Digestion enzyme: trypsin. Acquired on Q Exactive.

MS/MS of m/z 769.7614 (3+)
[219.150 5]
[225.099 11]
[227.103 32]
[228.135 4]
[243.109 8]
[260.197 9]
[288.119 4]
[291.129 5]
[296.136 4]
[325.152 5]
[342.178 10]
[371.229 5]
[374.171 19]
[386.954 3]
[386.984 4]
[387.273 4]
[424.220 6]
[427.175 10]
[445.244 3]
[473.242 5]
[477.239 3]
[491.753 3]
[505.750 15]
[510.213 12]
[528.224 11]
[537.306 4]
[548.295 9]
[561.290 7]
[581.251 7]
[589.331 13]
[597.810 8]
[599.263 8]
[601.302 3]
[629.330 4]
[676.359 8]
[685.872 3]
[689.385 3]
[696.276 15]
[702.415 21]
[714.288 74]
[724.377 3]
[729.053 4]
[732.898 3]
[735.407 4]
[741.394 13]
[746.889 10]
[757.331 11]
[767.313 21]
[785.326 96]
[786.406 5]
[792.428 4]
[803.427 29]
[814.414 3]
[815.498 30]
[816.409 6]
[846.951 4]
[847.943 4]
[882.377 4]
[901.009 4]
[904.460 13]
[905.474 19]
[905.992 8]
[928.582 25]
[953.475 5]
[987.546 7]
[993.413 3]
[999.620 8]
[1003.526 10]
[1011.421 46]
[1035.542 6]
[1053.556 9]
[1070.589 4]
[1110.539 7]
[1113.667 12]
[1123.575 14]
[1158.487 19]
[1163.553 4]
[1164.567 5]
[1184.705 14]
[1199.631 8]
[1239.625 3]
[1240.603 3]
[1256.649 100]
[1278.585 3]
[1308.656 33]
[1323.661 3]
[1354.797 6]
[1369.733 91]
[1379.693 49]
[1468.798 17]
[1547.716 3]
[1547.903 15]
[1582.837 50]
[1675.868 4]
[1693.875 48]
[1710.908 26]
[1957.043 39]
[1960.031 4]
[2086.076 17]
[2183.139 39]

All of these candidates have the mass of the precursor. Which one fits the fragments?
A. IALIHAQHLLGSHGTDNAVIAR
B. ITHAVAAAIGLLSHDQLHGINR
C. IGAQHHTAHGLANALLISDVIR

Final answer: C, IGAQHHTAHGLANALLISDVIR.

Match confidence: very high, 99%
Assigned peaks:
y3: 387.27
y5: 589.33
y6: 702.42
y7: 815.50
y8: 928.58
y9: 999.62
y10: 1113.67
y11: 1184.71
y13: 1354.80
y17++: 901.01
y19+++: 689.39
b8: 816.41
b9: 953.48
b9++: 477.24
b10++: 505.75
b11: 1123.58
b12++: 597.81
b13: 1308.66
b14: 1379.69
b15++: 746.89
b16++: 803.43